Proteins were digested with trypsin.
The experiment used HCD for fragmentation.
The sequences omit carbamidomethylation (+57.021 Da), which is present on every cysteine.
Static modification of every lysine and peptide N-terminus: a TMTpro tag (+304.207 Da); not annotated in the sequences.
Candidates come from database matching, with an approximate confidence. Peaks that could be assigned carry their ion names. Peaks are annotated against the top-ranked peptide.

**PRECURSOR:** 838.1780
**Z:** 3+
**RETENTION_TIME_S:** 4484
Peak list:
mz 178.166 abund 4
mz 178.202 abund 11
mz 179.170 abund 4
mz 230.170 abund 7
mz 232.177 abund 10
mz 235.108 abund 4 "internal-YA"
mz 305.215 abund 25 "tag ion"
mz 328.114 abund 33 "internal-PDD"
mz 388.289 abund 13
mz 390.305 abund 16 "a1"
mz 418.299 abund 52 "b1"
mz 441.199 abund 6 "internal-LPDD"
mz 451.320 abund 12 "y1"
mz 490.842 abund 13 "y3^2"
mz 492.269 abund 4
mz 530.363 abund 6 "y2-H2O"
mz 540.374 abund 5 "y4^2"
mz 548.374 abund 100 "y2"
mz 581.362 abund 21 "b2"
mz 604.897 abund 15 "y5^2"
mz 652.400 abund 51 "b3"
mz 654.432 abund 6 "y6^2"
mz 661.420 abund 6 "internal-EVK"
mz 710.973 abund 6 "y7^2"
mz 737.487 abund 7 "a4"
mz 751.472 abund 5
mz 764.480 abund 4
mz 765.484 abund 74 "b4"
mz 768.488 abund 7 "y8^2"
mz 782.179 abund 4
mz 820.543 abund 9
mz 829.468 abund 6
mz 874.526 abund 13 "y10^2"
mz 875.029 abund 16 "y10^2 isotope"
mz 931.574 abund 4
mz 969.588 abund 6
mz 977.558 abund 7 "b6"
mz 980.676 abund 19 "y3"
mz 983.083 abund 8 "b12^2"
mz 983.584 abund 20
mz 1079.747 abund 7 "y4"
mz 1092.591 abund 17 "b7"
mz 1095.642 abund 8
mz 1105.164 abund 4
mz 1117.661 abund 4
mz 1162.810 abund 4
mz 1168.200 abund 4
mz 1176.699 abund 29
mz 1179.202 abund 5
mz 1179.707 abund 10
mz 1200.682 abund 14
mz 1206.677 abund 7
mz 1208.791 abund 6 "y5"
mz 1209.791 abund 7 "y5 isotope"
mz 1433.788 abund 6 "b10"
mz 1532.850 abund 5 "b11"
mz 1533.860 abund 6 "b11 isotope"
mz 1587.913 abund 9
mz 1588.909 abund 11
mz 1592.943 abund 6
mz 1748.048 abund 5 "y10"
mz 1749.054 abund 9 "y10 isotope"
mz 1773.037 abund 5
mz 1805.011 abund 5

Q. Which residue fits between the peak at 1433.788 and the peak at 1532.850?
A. Difference 99.062, in line with valine (V) (residue mass 99.068).

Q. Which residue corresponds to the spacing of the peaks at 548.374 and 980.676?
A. Between the peaks lies a gap of 432.302, matching lysine (K) with a TMTpro tag, for which the residue mass is 432.302.

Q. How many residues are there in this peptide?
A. It has 14 residues.

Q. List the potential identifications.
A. IYALPDDLVEVKPK
Confidence: 0.99

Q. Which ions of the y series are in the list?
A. y1, y2, y3, y4, y5, y6, y7, y8 and y10.